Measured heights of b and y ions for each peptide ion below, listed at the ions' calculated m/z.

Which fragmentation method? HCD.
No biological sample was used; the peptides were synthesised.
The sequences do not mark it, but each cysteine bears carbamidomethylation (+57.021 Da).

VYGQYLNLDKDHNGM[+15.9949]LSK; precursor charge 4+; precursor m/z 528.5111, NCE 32
147.113 61 y_1+
234.145 29 y_2+
263.139 38 b_2+
320.160 6 b_3+
347.229 10 y_3+
401.697 10 y_7++
448.219 13 b_4+
459.211 6 y_8++
494.264 6 y_4+
523.258 30 y_9++
551.286 13 y_5+
555.275 23 y_14+++
580.772 38 y_10++
597.961 4 y_15+++
611.282 32 b_5+
616.969 35 y_16+++
637.314 35 y_11++
655.325 6 b_11++
665.329 17 y_6+
671.323 23 y_17+++
694.335 96 y_12++
750.877 79 y_13++
832.409 100 y_14++
917.415 18 y_8+
924.949 27 y_16++
1045.510 5 y_9+
1160.536 8 y_10+

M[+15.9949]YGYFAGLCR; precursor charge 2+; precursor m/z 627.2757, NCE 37
175.119 19 y_1+
311.106 47 b_2+
335.150 9 y_2+
368.127 29 b_3+
448.234 4 y_3+
505.255 38 y_4+
576.292 63 y_5+
723.361 70 y_6+
886.424 33 y_7+
943.445 100 y_8+
1106.509 21 y_9+

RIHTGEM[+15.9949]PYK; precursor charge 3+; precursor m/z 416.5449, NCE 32
147.113 96 y_1+
204.129 25 b_3++
270.192 40 b_2+
347.685 100 b_6++
421.203 78 b_7++
694.363 23 b_6+

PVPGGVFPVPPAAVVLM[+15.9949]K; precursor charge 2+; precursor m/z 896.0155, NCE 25
147.113 1 y_1+
197.128 3 b_2+
294.148 2 y_2+
407.232 3 y_3+
408.224 2 b_5+
506.301 1 y_4+
507.293 9 b_6+
642.873 2 y_12++
654.361 20 b_7+
751.414 2 b_8+
797.955 100 y_16++
847.489 2 y_17++
850.482 6 b_9+
941.549 16 y_9+
1137.670 22 y_11+
1284.738 9 y_12+
1285.730 5 b_14+
1383.807 1 y_13+
1594.903 2 y_16+

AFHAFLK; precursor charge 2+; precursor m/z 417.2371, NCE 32
147.113 92 y_1+
219.113 21 b_2+
260.197 23 y_2+
308.184 100 y_5++
356.172 68 b_3+
381.719 33 y_6++
407.265 22 y_3+
427.209 30 b_4+
478.302 52 y_4+
574.277 27 b_5+
615.361 61 y_5+
762.430 6 y_6+

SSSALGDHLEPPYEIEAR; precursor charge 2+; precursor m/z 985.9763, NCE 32
175.071 1 b_2+
175.119 5 y_1+
246.156 11 y_2+
262.103 2 b_3+
333.140 5 b_4+
375.199 3 y_3+
446.225 2 b_5+
488.283 6 y_4+
503.246 1 b_6+
617.325 2 y_5+
618.273 2 b_7+
677.344 6 y_11++
734.857 1 y_12++
742.339 1 b_14++
755.332 16 b_8+
763.368 3 y_13++
780.389 1 y_6+
819.910 3 y_14++
855.428 2 y_15++
868.416 15 b_9+
877.441 6 y_7+
898.921 2 b_17++
898.944 2 y_16++
942.460 1 y_17++
974.494 100 y_8+
997.458 34 b_10+
1094.511 1 b_11+
1103.537 22 y_9+
1216.621 15 y_10+
1353.680 7 y_11+
1468.707 2 y_12+
1483.670 1 b_14+
1525.728 7 y_13+
1596.754 1 b_15+
1638.812 1 y_14+
1725.797 1 b_16+
1796.834 1 b_17+

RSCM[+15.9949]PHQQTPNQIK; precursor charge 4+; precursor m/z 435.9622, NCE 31
147.113 20 y_1+
202.589 8 b_3++
260.197 8 y_2+
276.107 2 b_4++
300.179 23 y_5++
381.499 3 b_9+++
388.255 8 y_3+
393.163 21 b_6++
404.171 28 b_3+
457.192 56 b_7++
502.298 25 y_4+
521.221 47 b_8++
532.245 3 b_13+++
551.206 11 b_4+
571.745 7 b_9++
599.351 100 y_5+
700.399 2 y_6+
785.318 13 b_6+
913.377 3 b_7+

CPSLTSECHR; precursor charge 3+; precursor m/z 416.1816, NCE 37
156.593 9 y_2++
175.119 100 y_1+
236.608 13 y_3++
258.091 15 b_2+
301.129 10 y_4++
312.178 49 y_2+
344.645 18 y_5++
345.123 33 b_3+
395.169 20 y_6++
451.711 1 y_7++
458.207 5 b_4+
472.209 93 y_3+
495.227 2 y_8++
559.254 1 b_5+
601.251 54 y_4+
688.283 91 y_5+
789.331 87 y_6+
902.415 13 y_7+
989.447 23 y_8+

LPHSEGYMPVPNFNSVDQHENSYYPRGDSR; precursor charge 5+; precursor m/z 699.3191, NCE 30
175.119 4 y_1+
211.144 5 b_2+
262.151 72 y_2+
344.180 2 y_6++
348.203 2 b_3+
392.685 2 b_7++
425.712 3 y_7++
434.199 2 y_4+
458.205 9 b_8++
494.224 4 y_12+++
506.731 22 b_9++
507.244 14 y_8++
536.910 3 y_13+++
550.760 2 y_9++
564.278 2 b_5+
575.252 4 y_14+++
607.781 8 y_10++
608.275 8 y_15+++
621.299 3 b_6+
637.286 8 y_16+++
672.302 16 y_11++
675.300 10 y_17+++
724.323 15 y_18+++
740.832 11 y_12++
762.337 11 y_19+++
784.362 32 b_7+
794.688 100 y_20+++
804.861 12 y_13++
827.711 3 y_21+++
862.375 20 y_14++
911.909 8 y_15++
915.403 60 b_8+
955.425 15 y_16++
1012.446 14 y_17++
1012.456 14 b_9+
1085.980 10 y_18++
1111.524 15 b_10+
1143.002 4 y_19++
1191.528 4 y_20++